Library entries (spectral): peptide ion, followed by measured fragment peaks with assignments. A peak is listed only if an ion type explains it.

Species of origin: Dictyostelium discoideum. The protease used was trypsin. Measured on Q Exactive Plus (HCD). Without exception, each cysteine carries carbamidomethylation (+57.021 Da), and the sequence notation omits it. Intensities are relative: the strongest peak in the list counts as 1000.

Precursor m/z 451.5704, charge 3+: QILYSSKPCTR
-----
m/z 136.0759 I 805 [imm(Y)]
m/z 175.1192 I 127 [y1]
m/z 214.1549 I 229 [a2]
m/z 216.1349 I 122 [internal SK]
m/z 224.1397 I 176 [b2-H2O]
m/z 242.1507 I 71 [b2]
m/z 249.1604 I 156 [internal LY-CO]
m/z 258.0908 I 79 [internal PC]
m/z 267.1298 I 95 [y4^2+]
m/z 277.1553 I 37 [internal LY]
m/z 337.2233 I 103 [b3-H2O]
m/z 338.2096 I 70 [b3-NH3]
m/z 371.1912 I 64 [y9^3+]
m/z 374.6910 I 52 [y6^2+]
m/z 418.2079 I 419 [y7^2+]
m/z 436.1992 I 90 [y3]
m/z 445.5683 I 971 [precursor-H2O^3+]
m/z 499.7404 I 509 [y8^2+]
m/z 516.2263 I 68 [y4-NH3]
m/z 533.2504 I 1000 [y4]
m/z 556.2820 I 331 [y9^2+]
m/z 661.3500 I 37 [y5]
m/z 748.3782 I 105 [y6]
m/z 835.4065 I 161 [y7]
-----
Posterior probability: 0.99

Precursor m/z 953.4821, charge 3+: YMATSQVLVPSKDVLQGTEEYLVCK
-----
m/z 129.1013 I 228 [y1-H2O]
m/z 136.0761 I 489 [imm(Y)]
m/z 173.0913 I 91 [internal AT]
m/z 216.0968 I 275 [internal SQ]
m/z 267.1163 I 680 [a2]
m/z 295.1110 I 535 [b2]
m/z 307.1427 I 873 [y2]
m/z 315.1657 I 227 [internal SQV]
m/z 341.2178 I 205 [internal QVL]
m/z 406.2111 I 317 [y3]
m/z 416.2127 I 93 [internal TSQV]
m/z 519.2964 I 130 [y4]
m/z 640.3654 I 110 [internal PSKDVL]
m/z 682.3601 I 120 [y5]
m/z 781.3533 I 113 [b7]
m/z 811.3937 I 123 [y6]
m/z 816.9288 I 92 [b15^2+]
m/z 880.9578 I 109 [b16^2+]
m/z 933.4685 I 1000 [y16^2+]
m/z 947.4722 I 229 [precursor-H2O^3+]
m/z 983.0035 I 288 [y17^2+]
m/z 993.5168 I 189 [b9]
m/z 1039.5466 I 122 [y18^2+]
m/z 1098.5177 I 455 [y9]
m/z 1226.5657 I 100 [y10]
m/z 1339.6558 I 125 [y11]
-----
Posterior probability: 0.99